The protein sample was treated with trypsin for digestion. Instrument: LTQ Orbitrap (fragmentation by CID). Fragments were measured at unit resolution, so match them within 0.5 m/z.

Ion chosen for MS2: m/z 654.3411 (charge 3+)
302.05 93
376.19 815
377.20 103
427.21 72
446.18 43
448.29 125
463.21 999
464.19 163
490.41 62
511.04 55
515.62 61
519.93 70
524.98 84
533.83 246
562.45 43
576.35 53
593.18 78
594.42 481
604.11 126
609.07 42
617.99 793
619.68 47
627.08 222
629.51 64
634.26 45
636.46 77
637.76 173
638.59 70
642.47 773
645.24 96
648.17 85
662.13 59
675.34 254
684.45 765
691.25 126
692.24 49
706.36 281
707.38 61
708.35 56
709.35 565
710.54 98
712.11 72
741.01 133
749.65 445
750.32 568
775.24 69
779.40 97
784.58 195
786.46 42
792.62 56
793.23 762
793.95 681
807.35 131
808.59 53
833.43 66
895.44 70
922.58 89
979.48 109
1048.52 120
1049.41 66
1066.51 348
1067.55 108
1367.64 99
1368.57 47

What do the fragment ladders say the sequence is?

Taking the precursor at m/z 654.3411 with its charge of 3+, we get a neutral mass of 1960.001 Da.

y ladder (C-terminus first), start = water + proton (19.018):
y1 376.19: +357.17 = K(+229.16)
y2 463.21: +87.02 = S
y3 594.42: +131.21 = M
y4 709.35: +114.93 = D
y5 895.44: +186.09 = W
From the final y ion to the full peptide (MH+): 1065.57 = a gap that this step does not resolve

Start at 1.007 (a proton) and follow the b series from the N-terminus:
b? 593.18: +592.17 = a gap that this step does not resolve
b? 706.36: +113.18 = L/I
b? 807.35: +100.99 = T
b? 922.58: +115.23 = D
b? 979.48: +56.90 = G
b? 1066.51: +87.03 = S
b? 1367.64: +301.13 = a mass that would fit D + W
What remains between the final b ion and the whole peptide (MH+, less water)? 575.36 = a gap that this step does not resolve

From these steps alone: <gap 592.17>LTDGSWDMSK[TMT6plex]. L = Leu or Ile.

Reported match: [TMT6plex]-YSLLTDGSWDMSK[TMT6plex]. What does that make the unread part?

Gap 592.17 -> [TMT6plex]-YSL (592.342)
Its calculated mass is 1960.002 Da, and the precursor gives 1960.001.

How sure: 99%
Identified fragments:
y1: 376.19
y1 M+1: 377.20
y2-17: 446.18
y5^2+: 448.29
y2: 463.21
y2 M+1: 464.19
b7^2+: 490.41
b8-18^2+: 524.98
b8^2+: 533.83
b3: 593.18
y3: 594.42
b9-18^2+: 617.99
b9^2+: 627.08
b10-18^2+: 675.34
b10^2+: 684.45
y4-18: 691.25
b4: 706.36
b4 M+1: 707.38
y4: 709.35
y4 M+1: 710.54
b11^2+: 750.32
a5: 779.40
b12-18^2+ or y12^2+: 784.58
b12^2+: 793.23
b5: 807.35
y5: 895.44
b6: 922.58
b7: 979.48
b8-18: 1048.52
b8-18 M+1: 1049.41
b8: 1066.51
b8 M+1: 1067.55
b10: 1367.64